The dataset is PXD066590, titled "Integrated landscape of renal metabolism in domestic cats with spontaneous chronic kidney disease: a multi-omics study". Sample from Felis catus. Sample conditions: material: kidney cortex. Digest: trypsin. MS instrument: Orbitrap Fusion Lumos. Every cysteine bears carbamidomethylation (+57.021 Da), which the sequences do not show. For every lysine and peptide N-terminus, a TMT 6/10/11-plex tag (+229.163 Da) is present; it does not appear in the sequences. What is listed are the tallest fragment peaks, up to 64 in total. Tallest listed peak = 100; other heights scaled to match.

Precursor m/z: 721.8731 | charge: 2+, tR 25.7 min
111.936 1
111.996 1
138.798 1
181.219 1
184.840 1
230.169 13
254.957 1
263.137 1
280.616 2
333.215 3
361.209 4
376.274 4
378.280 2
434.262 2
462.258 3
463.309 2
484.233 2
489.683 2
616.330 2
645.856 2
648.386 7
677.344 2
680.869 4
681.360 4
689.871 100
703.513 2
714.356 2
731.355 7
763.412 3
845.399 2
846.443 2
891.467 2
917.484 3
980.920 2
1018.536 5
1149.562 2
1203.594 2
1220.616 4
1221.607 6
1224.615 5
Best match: MTAM[Oxidation]DNASK (probable)
Formula: C53[13C]8H105N13[15N]2O20S2; Error: +0.4 ppm; Explained intensity: 73%; Protein: ATP synthase subunit gamma (ATP5F1C, A0ABI7YGW2); Residues: 254-262
Fragment ions:
376.274 → y1
463.309 → y2
648.386 → y4
763.412 → y5
361.209 → b1
462.258 → b2
917.484 → y7-CH4SO
1018.536 → y8-CH4SO
616.330 → b4-CH4SO
731.355 → b5-CH4SO
845.399 → b6-CH4SO
333.215 → a1
434.262 → a2
689.871 → prec-CH4SO(2+)
230.169 → tag ion